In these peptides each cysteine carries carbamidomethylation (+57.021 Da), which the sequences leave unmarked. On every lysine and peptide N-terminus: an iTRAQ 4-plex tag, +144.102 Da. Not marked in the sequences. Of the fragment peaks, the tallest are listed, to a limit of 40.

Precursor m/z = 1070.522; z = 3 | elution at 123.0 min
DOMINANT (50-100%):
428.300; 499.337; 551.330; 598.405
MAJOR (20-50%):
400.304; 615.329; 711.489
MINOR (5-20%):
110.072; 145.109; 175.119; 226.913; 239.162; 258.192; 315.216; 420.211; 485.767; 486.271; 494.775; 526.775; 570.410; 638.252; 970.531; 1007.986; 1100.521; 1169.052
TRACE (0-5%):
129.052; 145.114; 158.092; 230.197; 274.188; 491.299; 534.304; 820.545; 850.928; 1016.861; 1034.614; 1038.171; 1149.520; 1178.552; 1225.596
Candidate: LGIAVIHGEAQDAES[Phospho]DLVDGRHSPPM[Oxidation]VR
P(correct): 60%
Next best: LGIAVIHGEAQDAESDLVDGRHS[Phospho]PPM[Oxidation]VR - 25%
The site of the modification is ambiguous.
Precursor neutral mass: 3208.544 Da
Ion assignments for the first candidate: H immonium (110.07), tag ion (145.11), y1-NH3 (158.09), y1 (175.12), a1 (230.20), b1 (258.19), y2 (274.19), b2 (315.22), a3 (400.30), y7(2+) (420.21), b3 (428.30), y9-CH4SO(2+) (494.78), b4 (499.34), y9(2+) (526.78), y5-CH4SO (551.33), a5 (570.41), b5 (598.41), y5 (615.33), b6 (711.49), b9 (1034.61)

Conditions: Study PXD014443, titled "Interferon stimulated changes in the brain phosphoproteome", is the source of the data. The sample was prepared from Mus musculus. Peptides were generated by digestion with trypsin. Mass spectrometer: Q Exactive.